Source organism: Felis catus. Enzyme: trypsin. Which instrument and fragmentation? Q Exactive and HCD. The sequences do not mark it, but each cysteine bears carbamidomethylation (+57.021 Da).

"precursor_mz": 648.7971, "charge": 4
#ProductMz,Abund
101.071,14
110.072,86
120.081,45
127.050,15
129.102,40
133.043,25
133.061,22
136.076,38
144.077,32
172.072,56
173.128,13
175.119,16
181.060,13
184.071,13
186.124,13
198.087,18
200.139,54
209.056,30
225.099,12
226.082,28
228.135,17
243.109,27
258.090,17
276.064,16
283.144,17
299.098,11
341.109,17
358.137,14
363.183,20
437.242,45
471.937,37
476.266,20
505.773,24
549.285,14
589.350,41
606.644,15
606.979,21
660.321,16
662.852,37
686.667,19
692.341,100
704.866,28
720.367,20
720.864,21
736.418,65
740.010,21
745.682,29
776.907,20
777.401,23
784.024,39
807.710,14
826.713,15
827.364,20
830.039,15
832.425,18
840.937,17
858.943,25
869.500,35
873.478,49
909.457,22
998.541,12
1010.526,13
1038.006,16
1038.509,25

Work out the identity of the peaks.
  175.12 y1 +R
  363.18 y3 +MG
  476.27 y4 +I
  589.35 y5 +L
  736.42 y6 +F
  873.48 y7 +H
  437.24 y7^2+
  505.77 y8^2+ +H
  549.29 y9^2+ +S
  662.85 y11^2+ +NL
  720.37 y12^2+ +D
  776.91 y13^2+ +L
  840.94 y14^2+ +Q
  606.64 y15^3+ +H
  1038.01 y17^2+ +PC
  692.34 y17^3+
  745.68 y18^3+ +C
  784.02 y19^3+ +D
  807.71 y20^3+ +A
  826.71 y21^3+ +G
  172.07 b2 +NG
  243.11 b3 +A
  358.14 b4 +D
  832.43 y14-NH3^2+
  225.10 b3-H2O
  226.08 b3-NH3
  341.11 b4-NH3
  144.08 a2
  200.14 internal NL-CO
  228.14 internal NL
  258.09 internal CP
  276.06 internal DC
  101.07 imm Q
  110.07 imm H
  120.08 imm F
  133.04 imm C(cam)
  606.98 y15^3+ isotope
  720.86 y12^2+ isotope
  1038.51 y17^2+ isotope

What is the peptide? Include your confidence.
NGADCPCHQLDNLSHHFLIMGR (near certain)

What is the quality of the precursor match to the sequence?
The m/z calculates to 648.7968, so the error is +0.5 ppm.

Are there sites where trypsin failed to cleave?
Missed cleavages: none.